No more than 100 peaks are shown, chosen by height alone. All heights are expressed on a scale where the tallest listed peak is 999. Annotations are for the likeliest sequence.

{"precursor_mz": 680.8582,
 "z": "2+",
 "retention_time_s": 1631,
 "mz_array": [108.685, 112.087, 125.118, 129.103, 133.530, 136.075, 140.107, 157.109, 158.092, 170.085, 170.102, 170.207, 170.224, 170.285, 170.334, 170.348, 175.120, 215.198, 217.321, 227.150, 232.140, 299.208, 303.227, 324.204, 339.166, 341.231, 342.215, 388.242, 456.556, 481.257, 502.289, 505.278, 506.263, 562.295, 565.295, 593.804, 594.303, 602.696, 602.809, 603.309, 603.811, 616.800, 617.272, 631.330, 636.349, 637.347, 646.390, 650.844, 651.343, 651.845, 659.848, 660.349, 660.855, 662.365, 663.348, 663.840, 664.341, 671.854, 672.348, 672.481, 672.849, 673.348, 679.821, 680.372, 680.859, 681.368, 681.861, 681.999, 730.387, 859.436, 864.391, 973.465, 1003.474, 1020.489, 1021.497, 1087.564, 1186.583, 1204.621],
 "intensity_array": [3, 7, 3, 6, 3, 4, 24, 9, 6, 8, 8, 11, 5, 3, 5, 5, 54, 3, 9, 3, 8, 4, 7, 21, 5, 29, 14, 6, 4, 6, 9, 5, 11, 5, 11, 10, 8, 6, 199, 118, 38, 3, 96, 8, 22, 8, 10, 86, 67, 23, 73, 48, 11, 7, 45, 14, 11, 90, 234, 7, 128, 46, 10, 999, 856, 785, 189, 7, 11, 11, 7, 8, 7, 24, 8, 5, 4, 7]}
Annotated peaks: [(175.12, "y1"), (232.14, "y2"), (388.24, "y3"), (502.29, "y4"), (631.33, "y5"), (1020.49, "y8"), (341.23, "b2"), (730.39, "b5"), (859.44, "b6"), (973.47, "b7"), (565.30, "b8^2"), (1186.58, "b9"), (593.80, "b9^2"), (157.11, "y1-18"), (158.09, "y1-17"), (1003.47, "y8-17"), (324.20, "b2-17"), (671.85, "p-18^2"), (672.35, "p-17^2"), (680.86, "p^2"), (112.09, "immonium R-17"), (136.08, "immonium Y"), (594.30, "b9^2 13C"), (672.85, "p-17^2 13C"), (673.35, "p-17^2 13C2"), (1021.50, "y8 13C")]
Candidate: K(prop)RPYEENRGR
Certainty: 0.85
Modified residues: propionylation on K1
Bond coverage: 6 of 9
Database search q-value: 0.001
Source protein: Heterogeneous nuclear ribonucleoprotein U-like protein 1 (HNRNPUL1, Q9BUJ2)
Stretches of unproven order: K1-R2, P3-E5

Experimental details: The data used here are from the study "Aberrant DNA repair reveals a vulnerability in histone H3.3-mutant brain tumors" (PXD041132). The sample is from Homo sapiens. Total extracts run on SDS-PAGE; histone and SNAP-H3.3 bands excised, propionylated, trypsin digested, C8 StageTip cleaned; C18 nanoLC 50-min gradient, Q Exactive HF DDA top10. The protease here was trypsin. The fragmentation method was HCD, and the measurements were made on Q Exactive HF.